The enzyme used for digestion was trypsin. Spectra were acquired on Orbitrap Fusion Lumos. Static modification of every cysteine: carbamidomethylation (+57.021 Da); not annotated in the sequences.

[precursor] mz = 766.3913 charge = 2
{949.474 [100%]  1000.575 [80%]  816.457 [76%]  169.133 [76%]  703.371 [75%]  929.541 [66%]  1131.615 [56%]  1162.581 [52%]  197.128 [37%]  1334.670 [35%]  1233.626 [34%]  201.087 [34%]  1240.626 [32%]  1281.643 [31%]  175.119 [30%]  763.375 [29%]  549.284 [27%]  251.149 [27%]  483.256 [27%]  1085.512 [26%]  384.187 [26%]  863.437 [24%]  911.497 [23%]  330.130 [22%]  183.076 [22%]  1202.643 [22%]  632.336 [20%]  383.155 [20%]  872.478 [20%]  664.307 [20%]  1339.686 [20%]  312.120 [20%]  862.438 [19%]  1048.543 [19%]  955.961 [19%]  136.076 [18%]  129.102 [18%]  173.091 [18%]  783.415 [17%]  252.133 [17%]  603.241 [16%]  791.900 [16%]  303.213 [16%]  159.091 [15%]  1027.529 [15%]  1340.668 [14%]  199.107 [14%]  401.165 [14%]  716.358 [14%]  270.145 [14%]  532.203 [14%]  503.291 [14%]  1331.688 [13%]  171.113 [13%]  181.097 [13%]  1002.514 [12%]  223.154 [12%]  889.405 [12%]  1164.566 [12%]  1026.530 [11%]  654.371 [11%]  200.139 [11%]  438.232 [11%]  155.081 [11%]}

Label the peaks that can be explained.
303.21 [y2 +RK] | 503.29 [y4 +AE] | 632.34 [y5 +E] | 703.37 [y6 +A] | 816.46 [y7 +L] | 929.54 [y8 +L] | 1000.58 [y9 +A] | 1131.62 [y10 +M] | 1202.64 [y11 +A] | 1331.69 [y12 +E] | 201.09 [b2 +EA] | 330.13 [b3 +E] | 401.17 [b4 +A] | 532.20 [b5 +M] | 603.24 [b6 +A] | 129.10 [y1-H2O] | 183.08 [b2-H2O] | 312.12 [b3-H2O] | 383.16 [b4-H2O] | 173.09 [a2]

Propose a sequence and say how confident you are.
EAEAMALLAEAERK, 0.99
Probably mixed in: VPTANVSVVDLTCR, charge 2, m/z 765.90; its peaks: 175.12 [y1] | 197.13 [b2] | 483.26 [b5] | 549.28 [y4] | 664.31 [y5] | 763.38 [y6] | 862.44 [y7] | 949.47 [y8] | 1048.54 [y9] | 1162.58 [y10] | 1233.63 [y11] | 1334.67 [y12]